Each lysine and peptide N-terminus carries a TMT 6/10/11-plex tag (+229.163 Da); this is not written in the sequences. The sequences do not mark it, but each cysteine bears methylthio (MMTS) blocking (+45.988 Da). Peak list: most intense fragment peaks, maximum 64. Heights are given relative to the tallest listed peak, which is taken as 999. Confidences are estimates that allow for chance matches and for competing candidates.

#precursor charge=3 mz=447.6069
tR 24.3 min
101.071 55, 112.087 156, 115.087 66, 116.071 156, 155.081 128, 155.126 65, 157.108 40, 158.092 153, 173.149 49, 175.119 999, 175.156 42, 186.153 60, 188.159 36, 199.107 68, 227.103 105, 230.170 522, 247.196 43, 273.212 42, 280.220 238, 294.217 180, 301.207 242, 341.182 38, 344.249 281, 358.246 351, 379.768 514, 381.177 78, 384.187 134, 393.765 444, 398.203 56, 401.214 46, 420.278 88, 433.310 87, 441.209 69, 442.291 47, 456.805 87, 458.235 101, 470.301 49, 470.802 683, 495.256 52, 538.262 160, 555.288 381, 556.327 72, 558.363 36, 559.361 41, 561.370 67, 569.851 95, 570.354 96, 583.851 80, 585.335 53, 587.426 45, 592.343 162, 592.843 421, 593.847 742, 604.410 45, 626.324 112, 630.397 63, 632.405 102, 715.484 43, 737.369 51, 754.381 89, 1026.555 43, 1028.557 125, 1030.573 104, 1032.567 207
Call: KQAPGPER - 99%
Chemical formula: C53[13C]8H103N15[15N]2O16
Explained intensity: 52%
Organism: Oryctolagus cuniculus
Neutral mass: 1339.799 Da
Residues whose order the peaks leave open: P6-E7
Marked peaks:
175.119  y1+
401.214  y3+
458.235  y4+
555.288  y5+
626.324  y6+
754.381  y7+
587.426  b1+
294.217  b1++
715.484  b2+
358.246  b2++
393.765  b3++
442.291  b4++
470.802  b5++
583.851  b7++
157.108  y1-H2O+
158.092  y1-NH3+
384.187  y3-NH3+
441.209  y4-NH3+
538.262  y5-NH3+
155.081  internal PG
199.107  internal PE-CO
227.103  internal PE
381.177  internal PGPE
101.071  Imm-Q
112.087  Imm-R-NH3
230.170  intact tag

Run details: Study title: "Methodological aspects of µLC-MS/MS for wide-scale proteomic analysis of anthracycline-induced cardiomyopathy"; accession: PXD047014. The analysed material came from Oryctolagus cuniculus. The sample: strain: New Zealand White; material: left ventricular myocardium; tmt channels: daunorubicin-treated and saline control, 3 animals each. Protease for the digest: trypsin. Data were collected with HCD fragmentation on Q Exactive.